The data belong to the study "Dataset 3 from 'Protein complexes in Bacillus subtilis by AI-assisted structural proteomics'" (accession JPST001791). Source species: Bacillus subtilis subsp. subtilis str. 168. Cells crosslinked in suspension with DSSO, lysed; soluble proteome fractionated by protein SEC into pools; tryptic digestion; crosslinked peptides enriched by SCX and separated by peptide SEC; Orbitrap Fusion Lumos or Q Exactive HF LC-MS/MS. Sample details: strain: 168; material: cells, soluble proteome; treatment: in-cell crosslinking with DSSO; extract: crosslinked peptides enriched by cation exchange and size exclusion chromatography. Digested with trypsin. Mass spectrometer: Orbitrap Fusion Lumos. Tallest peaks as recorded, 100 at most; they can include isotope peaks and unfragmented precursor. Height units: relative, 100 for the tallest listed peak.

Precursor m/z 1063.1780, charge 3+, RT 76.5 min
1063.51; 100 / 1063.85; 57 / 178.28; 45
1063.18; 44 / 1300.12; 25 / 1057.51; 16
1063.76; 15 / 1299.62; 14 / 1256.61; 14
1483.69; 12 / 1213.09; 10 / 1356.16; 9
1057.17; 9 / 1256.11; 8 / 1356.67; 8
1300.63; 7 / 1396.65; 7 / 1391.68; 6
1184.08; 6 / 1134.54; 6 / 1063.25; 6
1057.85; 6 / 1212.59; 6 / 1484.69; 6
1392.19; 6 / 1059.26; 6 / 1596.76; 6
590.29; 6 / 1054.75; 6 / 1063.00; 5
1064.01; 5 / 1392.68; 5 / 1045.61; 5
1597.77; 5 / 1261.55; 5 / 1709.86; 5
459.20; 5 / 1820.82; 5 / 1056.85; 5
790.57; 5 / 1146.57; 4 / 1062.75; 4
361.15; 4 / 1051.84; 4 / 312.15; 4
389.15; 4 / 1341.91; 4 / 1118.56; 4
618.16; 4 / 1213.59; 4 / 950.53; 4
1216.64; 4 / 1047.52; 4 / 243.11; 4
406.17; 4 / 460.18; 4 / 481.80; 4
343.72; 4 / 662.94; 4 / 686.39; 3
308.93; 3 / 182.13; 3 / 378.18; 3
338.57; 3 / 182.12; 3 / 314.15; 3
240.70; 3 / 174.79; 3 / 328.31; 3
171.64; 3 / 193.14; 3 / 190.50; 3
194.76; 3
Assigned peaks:
y10 1118.56
y12 +YD 1396.65
y13 +S 1483.69
y14 +L 1596.76
y15 +I 1709.86
y21²⁺ 1134.54
y22²⁺ +V 1184.08
y23²⁺ +G 1212.59
y24²⁺ +S 1256.11
y25²⁺ +S 1299.62
y26²⁺ +L 1356.16
y27²⁺ +A 1391.68
b3 +ANG 243.11
b4 +Y 406.17
b6 +AL 590.29
b4-NH3 389.15
b5-H2O 459.20
b5-NH3 460.18
a4 378.18
precursor³⁺ 1063.18
precursor³⁺ 13C 1063.51
precursor³⁺ 13C2 1063.85
y23²⁺ 13C 1213.09
y23²⁺ 13C2 1213.59
y24²⁺ 13C 1256.61
y25²⁺ 13C 1300.12
y25²⁺ 13C2 1300.63
y26²⁺ 13C 1356.67
y27²⁺ 13C 1392.19
y27²⁺ 13C2 1392.68
y13 13C 1484.69
y14 13C 1597.77
Top candidate: ANGYALSSGVDGEGTVILSYDGFEAVLMHSK, 90%
Molecular formula: C140H215N35O48S
Explained intensity: 64%
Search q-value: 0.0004
Species: Bacillus subtilis
Measured neutral mass: 3186.512 Da